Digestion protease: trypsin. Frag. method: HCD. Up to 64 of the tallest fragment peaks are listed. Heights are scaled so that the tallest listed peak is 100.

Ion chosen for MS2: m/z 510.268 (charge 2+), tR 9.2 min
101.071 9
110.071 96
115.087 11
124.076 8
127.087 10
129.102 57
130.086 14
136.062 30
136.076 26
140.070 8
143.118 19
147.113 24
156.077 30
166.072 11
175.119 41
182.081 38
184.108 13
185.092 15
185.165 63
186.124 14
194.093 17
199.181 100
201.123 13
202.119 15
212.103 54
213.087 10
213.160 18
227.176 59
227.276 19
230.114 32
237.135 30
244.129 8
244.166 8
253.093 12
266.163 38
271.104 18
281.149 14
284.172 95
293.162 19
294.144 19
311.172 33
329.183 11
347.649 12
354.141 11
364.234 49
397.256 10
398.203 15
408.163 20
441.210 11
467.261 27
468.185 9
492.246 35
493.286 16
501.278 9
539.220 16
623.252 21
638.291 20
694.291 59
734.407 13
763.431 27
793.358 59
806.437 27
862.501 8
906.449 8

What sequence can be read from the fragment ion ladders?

Converting the precursor at m/z 510.268 (2+) to neutral mass gives 1018.521 Da.

Here is the y series, read from the C-terminus and starting from water plus a proton (19.018):
y1 156.077: +137.059 = H
y2 271.104: +115.027 = D
y3 408.163: +137.059 = H
y5 623.252: +215.089 = tentatively N + T, or Q + S, order unknown
y6 694.291: +71.039 = A
y7 793.358: +99.067 = V
y8 906.449: +113.091 = L/I
MH+ - last y ion: 113.08 = L/I

These steps get as far as LLVA[gap 215.089]HDH, leaving the gaps open. L stands for leucine or isoleucine, which have the same mass.

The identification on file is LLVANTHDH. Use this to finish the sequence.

Gap 215.089 -> NT (215.091)
Peptide mass: 1018.520 Da (calculated).

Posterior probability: 0.99
What each peak is: y1 = 156.077, y2 = 271.104, y3 = 408.163, y5 = 623.252, y6 = 694.291, y6^2+ = 347.649, y7 = 793.358, y8 = 906.449, b2 = 227.176, y2-H2O = 253.093, a2 = 199.181, internal-THD = 354.141, internal-NTHD = 468.185, H immonium = 110.071